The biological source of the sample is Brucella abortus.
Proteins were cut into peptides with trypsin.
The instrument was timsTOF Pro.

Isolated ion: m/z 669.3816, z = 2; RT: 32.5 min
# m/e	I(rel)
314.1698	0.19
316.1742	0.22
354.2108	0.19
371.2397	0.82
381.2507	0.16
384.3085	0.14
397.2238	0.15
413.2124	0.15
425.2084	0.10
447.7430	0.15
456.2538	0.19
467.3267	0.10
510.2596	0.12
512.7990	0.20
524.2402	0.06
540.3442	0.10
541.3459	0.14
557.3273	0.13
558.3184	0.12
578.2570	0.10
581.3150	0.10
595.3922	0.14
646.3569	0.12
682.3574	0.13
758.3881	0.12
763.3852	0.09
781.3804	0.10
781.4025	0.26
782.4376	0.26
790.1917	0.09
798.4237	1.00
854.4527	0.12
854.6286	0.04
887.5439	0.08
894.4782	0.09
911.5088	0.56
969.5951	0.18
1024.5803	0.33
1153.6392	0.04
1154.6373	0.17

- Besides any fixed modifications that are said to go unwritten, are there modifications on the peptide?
  None.

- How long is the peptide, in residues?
  The peptide is 12 residues long.

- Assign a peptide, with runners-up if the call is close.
  ALELLQNGQPVR
Estimated confidence: confident, 99%
Other possibilities: nothing close

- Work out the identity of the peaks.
  b3: 314.17
y3-NH3: 354.21
y3: 371.24
internal-LQNG: 413.21
y8-NH3++: 447.74
y8++: 456.25
y9++: 512.80
b5: 540.34
y7-NH3: 781.40
b7: 782.44
y7: 798.42
y8-NH3: 894.48
y8: 911.51
y9: 1024.58
y10: 1153.64

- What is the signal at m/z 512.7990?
  m/z 512.7990 represents y9++, namely the last 9 residues (LLQNGQPVR), charge 2+.